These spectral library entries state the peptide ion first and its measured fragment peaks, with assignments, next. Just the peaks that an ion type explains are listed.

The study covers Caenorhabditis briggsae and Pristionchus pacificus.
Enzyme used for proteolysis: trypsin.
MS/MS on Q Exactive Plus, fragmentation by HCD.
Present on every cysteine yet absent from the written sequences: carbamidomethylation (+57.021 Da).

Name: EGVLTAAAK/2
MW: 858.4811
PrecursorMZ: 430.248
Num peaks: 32
72.082 52 V immonium
74.061 4 T immonium
84.045 7 E-H2O immonium
84.082 7 K-NH3 immonium
86.097 100 L/I immonium
102.056 9 a1+
129.102 13 y1-H2O+
130.087 4 y1-NH3+
147.113 12 y1+
169.061 7 b2-H2O+
173.092 2 int TA
187.072 12 b2+
187.144 6 int LT-CO
197.129 2 int LT-H2O
201.123 4 y2-NH3+
215.139 6 int LT
218.150 10 y2+
244.129 4 int TAA
258.146 3 a3+
268.129 6 b3-H2O+
278.676 3 y6-H2O++
286.140 3 b3+
287.682 5 y6++
289.187 8 y3+
315.168 3 int TAAA
360.224 17 y4+
461.272 38 y5+
482.259 3 b5-H2O+
556.348 2 y6-H2O+
574.357 24 y6+
673.422 3 y7+
730.445 2 y8+
Confidence in the match: 99%

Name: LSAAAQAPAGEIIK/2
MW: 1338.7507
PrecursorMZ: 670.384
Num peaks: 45
101.072 5 Q immonium
129.103 4 y1-H2O+
130.086 4 y1-NH3+
143.082 8 int AA
147.113 13 y1+
159.076 5 int SA
173.129 11 a2+
183.113 19 b2-H2O+
200.103 11 int AQ
201.124 17 b2+
212.103 3 int SAA-H2O
214.119 6 int AAA
230.114 17 int SAA
254.150 45 b3-H2O+
260.197 6 y2+
271.140 13 int AAQ
272.161 30 b3+
301.151 26 int SAAA
315.203 12 a4+
325.188 8 b4-H2O+
342.177 9 int AAAQ
343.198 24 b4+
355.161 5 int PAGE
373.282 4 y3+
386.240 11 a5+
396.227 9 b5-H2O+
414.235 16 b5+
454.764 5 y9-H2O++
468.246 7 int PAGEI
524.284 5 b6-H2O+
525.272 6 b6-NH3+
542.296 10 b6+
559.345 5 y5+
581.332 7 int PAGEII
595.325 3 b7-H2O+
613.331 9 b7+
727.435 100 y7+
798.472 68 y8+
908.524 6 y9-H2O+
909.506 21 y9-NH3+
926.532 37 y9+
997.568 47 y10+
1068.606 16 y11+
1139.644 8 y12+
1226.681 4 y13+
Confidence in the match: 99%

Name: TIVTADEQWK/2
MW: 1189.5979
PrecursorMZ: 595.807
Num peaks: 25
84.045 2 E-H2O immonium
84.082 5 K-NH3 immonium
86.097 8 L/I immonium
101.072 5 Q immonium
129.102 6 y1-H2O+
130.086 2 y1-NH3+
147.113 6 y1+
159.091 1 W immonium
173.129 10 int VT-CO
183.113 1 int VT-H2O
187.144 100 a2+
197.128 1 b2-H2O+
201.123 13 int VT
215.139 56 b2+
314.208 6 b3+
333.192 5 y2+
415.257 2 b4+
461.254 2 y3+
479.736 2 y8-H2O++
488.742 2 y8++
590.293 4 y4+
705.319 6 y5+
776.358 13 y6+
877.406 29 y7+
976.474 43 y8+
Confidence in the match: 99%

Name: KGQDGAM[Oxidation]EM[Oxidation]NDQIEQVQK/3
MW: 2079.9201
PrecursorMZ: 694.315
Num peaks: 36
147.113 49 y1+
228.134 9 int QV
257.162 16 y2-H2O+
258.146 29 y2-NH3+
275.172 47 y2+
277.086 16 int M[Oxidation]E
314.184 16 b3+
374.241 27 y3+
417.179 14 b8++
429.213 19 b4+
485.273 10 y4-NH3+
490.694 18 b9++
502.300 30 y4+
547.719 21 b10++
557.271 32 b6+
596.218 12 b11-H2O++
605.231 42 b11++
613.327 17 y5-H2O+
631.342 100 y5+
660.754 19 b12-NH3++
669.262 31 b12++
672.986 28 precursor-CH4SO+++
704.299 35 b7+
717.298 15 b13-NH3++
725.800 10 b13++
726.307 12 b13++ isotope
744.426 74 y6+
769.354 9 b8-CH4SO+
833.346 43 b8+
855.461 28 y7-NH3+
872.478 49 y7+
916.386 11 b9-CH4SO+
980.379 19 b9+
987.518 31 y8+
1101.563 27 y9+
1209.454 10 b11+
Confidence in the match: 99%